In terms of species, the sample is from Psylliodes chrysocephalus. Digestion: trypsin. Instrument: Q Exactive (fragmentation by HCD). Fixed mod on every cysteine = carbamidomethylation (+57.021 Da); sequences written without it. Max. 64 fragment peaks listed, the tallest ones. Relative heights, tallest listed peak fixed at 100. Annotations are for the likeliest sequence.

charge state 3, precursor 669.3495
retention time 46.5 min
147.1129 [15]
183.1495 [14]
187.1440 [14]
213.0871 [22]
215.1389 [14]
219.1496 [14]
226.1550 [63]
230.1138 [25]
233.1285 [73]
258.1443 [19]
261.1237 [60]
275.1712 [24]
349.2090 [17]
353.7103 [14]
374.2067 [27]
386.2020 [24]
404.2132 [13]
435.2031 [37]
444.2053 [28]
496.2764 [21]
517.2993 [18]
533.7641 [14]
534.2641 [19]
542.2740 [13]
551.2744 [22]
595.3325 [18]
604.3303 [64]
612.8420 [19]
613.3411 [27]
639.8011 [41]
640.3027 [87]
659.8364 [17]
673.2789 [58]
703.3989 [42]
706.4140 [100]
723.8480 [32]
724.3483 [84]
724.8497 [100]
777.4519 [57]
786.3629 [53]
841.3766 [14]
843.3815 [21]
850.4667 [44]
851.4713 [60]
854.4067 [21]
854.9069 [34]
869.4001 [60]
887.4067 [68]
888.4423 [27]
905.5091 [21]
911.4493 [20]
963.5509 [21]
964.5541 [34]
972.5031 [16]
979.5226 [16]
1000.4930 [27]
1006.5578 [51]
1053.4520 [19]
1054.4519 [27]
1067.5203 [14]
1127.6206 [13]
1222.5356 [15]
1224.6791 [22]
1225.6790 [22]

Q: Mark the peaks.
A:
m/z 147.1129: y1 +K
m/z 349.2090: y3 +TT
m/z 496.2764: y4 +F
m/z 706.4140: y6 +PI
m/z 353.7103: y6++
m/z 777.4519: y7 +A
m/z 905.5091: y8 +Q
m/z 1006.5578: y9 +T
m/z 673.2789: b5
m/z 786.3629: b6 +I
m/z 887.4067: b7 +T
m/z 444.2053: b7++
m/z 1000.4930: b8 +I
m/z 551.2744: b9++ +T
m/z 869.4001: b7-H2O
m/z 435.2031: b7-H2O++
m/z 542.2740: b9-H2O++
m/z 972.5031: a8

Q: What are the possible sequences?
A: REEEEITITQAPIFTTK - 90%
Further peaks fit a co-eluting peptide: PKPAKQEGDDPDPAPYLFVSLEQK (4+), giving b2 226.1550, y2 275.1712, y3 404.2132, y4 517.2993, y5 604.3303, y6 703.3989, y7 850.4667, y8 963.5509